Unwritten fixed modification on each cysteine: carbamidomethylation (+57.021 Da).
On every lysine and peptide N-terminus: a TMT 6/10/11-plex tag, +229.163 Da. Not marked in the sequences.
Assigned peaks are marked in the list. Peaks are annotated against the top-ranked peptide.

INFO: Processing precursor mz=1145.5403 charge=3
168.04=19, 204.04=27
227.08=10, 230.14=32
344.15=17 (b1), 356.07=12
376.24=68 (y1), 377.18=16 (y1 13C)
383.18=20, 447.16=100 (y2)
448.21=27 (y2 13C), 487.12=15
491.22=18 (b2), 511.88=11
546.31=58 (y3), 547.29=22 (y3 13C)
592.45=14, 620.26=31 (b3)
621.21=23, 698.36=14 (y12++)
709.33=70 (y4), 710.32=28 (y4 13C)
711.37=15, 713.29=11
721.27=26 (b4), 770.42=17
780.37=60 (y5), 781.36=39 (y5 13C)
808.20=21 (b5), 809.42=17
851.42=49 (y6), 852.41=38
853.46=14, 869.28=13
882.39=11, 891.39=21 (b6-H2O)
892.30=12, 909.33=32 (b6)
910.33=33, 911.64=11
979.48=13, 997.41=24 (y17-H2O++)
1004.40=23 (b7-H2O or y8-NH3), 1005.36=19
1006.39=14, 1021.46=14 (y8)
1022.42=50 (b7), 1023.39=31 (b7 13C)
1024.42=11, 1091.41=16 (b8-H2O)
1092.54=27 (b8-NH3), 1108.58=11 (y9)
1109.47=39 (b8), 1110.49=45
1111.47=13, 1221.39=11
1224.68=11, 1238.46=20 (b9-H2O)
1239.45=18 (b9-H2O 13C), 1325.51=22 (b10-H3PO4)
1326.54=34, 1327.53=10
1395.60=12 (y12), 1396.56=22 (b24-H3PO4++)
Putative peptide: NFETSTLSFS[+79.9663]PEENFGDDSGLAAYVAK, probability 95%
Modifications: phosphorylation on S10
Theoretical neutral mass: 3433.6009 Da
Intensity explained: 65%
Cleavages seen: 17 of 26
Precursor neutral mass: 3433.599 Da

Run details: The sample was taken from Homo sapiens. The study asks how the liver proteome and phosphoproteome change when chronic hepatitis C is treated with direct-acting antivirals. Paired liver biopsies from 8 patients, taken before and immediately after treatment, were TMT-labelled and analysed for global proteins and phosphopeptides. Lysates reduced, alkylated, methanol/chloroform precipitated, LysC/trypsin digested, TMT10plex labelled, pooled; Fe-NTA phosphopeptide enrichment; nanoLC C18 Orbitrap, SPS-MS3 (HCD) and a second HCD-MS2 ion-trap analysis. The sample: material: liver biopsy; clinical group: chronic hepatitis C virus infection; treatment: before and after direct-acting antiviral therapy mixed in TMT plex. The instrument used was Orbitrap Fusion. Low-resolution MS/MS; allow 0.5 m/z on fragment masses.